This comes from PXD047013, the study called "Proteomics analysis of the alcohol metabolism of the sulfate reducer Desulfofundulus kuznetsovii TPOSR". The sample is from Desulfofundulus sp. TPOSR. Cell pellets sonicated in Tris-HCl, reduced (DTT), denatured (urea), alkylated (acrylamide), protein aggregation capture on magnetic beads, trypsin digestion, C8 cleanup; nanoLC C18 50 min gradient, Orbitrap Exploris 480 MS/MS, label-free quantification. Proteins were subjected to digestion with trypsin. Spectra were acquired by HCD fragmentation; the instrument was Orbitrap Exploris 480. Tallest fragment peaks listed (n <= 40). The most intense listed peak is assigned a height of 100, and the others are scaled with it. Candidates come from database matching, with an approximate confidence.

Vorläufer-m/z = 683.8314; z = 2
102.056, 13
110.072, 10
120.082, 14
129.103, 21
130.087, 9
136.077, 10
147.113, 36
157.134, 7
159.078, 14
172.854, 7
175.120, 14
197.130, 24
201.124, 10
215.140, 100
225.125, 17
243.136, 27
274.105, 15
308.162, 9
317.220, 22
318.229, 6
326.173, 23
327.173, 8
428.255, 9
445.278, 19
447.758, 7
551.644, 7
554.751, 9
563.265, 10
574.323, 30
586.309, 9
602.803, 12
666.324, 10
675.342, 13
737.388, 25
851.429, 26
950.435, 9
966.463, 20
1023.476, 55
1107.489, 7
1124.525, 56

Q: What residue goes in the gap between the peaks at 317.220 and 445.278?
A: Measured gap 128.058 versus residue mass 128.059: a match to glutamine (Q).

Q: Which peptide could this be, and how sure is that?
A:
  ELTGDNYEQGLK (0.99)

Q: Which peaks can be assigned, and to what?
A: 147.113 [y1] | 317.220 [y3] | 445.278 [y4] | 574.323 [y5] | 737.388 [y6] | 851.429 [y7] | 966.463 [y8] | 1023.476 [y9] | 1124.525 [y10] | 243.136 [b2] | 129.103 [y1-H2O] | 130.087 [y1-NH3] | 428.255 [y4-NH3] | 1107.489 [y10-NH3] | 225.125 [b2-H2O] | 326.173 [b3-H2O] | 102.056 [a1] | 215.140 [a2] | 159.078 [TG internal] | 274.105 [TGD internal] | 136.077 [imm. Y]

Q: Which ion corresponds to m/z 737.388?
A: The peak at m/z 737.388 is y6: the last 6 residues (YEQGLK), charge 1+.

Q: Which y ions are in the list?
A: y1, y3, y4, y5, y6, y7, y8, y9 and y10.

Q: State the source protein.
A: 4Fe-4S dicluster domain-containing protein (SAMN02745219_02793, A0A1M6K6D8, Desulfofundulus thermosubterraneus), residues 49 to 60.